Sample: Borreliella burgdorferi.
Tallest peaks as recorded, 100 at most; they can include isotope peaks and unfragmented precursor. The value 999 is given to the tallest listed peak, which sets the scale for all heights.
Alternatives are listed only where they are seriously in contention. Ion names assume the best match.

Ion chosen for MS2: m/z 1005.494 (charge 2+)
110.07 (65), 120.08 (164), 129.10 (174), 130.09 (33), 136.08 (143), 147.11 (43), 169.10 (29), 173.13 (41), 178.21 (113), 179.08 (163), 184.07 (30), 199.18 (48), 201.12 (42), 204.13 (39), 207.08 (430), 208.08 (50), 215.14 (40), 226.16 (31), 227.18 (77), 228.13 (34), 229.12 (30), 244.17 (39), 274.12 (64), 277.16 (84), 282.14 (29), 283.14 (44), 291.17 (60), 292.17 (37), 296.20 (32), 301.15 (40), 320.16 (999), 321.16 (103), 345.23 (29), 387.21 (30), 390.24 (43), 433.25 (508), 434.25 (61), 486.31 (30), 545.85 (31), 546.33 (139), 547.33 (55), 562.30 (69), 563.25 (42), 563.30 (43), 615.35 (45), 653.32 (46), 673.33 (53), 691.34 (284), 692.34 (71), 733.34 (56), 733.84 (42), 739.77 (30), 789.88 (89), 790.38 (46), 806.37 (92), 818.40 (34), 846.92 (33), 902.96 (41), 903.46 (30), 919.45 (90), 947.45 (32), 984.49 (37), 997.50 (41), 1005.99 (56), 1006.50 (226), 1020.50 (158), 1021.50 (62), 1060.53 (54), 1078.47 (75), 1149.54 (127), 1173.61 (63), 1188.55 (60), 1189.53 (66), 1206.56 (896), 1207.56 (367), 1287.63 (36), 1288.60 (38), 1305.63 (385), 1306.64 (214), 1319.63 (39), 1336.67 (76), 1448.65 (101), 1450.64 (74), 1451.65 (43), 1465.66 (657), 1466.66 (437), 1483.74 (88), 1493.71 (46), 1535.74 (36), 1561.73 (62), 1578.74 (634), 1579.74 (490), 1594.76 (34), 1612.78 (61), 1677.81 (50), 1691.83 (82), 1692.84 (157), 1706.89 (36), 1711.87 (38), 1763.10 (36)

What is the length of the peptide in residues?
Peptide length = 17 residues.

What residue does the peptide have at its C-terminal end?
Lysine, i.e. K.

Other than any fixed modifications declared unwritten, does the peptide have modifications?
Yes, the peptide bears acetylation on the N-terminus and carbamidomethylation on C5.

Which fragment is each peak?
y(1) +K at 147.11 | y(2) +G at 204.13 | y(3) +S at 291.17 | y(5) +RD at 562.30 | y(6) +E at 691.34 | y(7) +D at 806.37 | y(8) +L at 919.45 | y(9) +T at 1020.50 | y(10) +E at 1149.54 | y(11) +G at 1206.56 | y(12) +V at 1305.63 | y(12)++ at 653.32 | y(13) +C[Carbamidomethyl] at 1465.66 | y(13)++ at 733.34 | y(14) +L at 1578.74 | y(14)++ at 789.88 | y(15) +I at 1691.83 | y(16)++ +L at 902.96 | y(1)-H2O at 129.10 | y(1)-NH3 at 130.09 | y(6)-H2O at 673.33 | y(11)-H2O at 1188.55 | y(11)-NH3 at 1189.53 | y(12)-H2O at 1287.63 | y(12)-NH3 at 1288.60 | y(14)-NH3 at 1561.73 | b(2)-H2O at 301.15 | int. LI-CO at 199.18 | int. LD-CO at 201.12 | int. TL at 215.14 | int. LI at 227.18 | int. LD at 229.12 | int. LC[Carbamidomethyl] at 274.12 | int. ILC[Carbamidomethyl] at 387.21 | imm Y at 136.08 | y(5) M+1 at 563.30 | y(6) M+1 at 692.34 | y(13)++ M+1 at 733.84 | y(14)++ M+1 at 790.38 | y(16)++ M+1 at 903.46 | y(9) M+1 at 1021.50 | y(11) M+1 at 1207.56 | y(12) M+1 at 1306.64 | y(13) M+1 at 1466.66 | y(14) M+1 at 1579.74 | y(15) M+1 at 1692.84

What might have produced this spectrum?
[Acetyl]-YLILC[Carbamidomethyl]VGETLDERDSGK (high, 99%)

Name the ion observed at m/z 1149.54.
Identity of m/z 1149.54: y(10) - the last 10 residues (ETLDERDSGK), charge 1+.

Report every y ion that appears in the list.
y1, y2, y3, y5, y6, y7, y8, y9, y10, y11, y12, y13, y14, y15 and y16.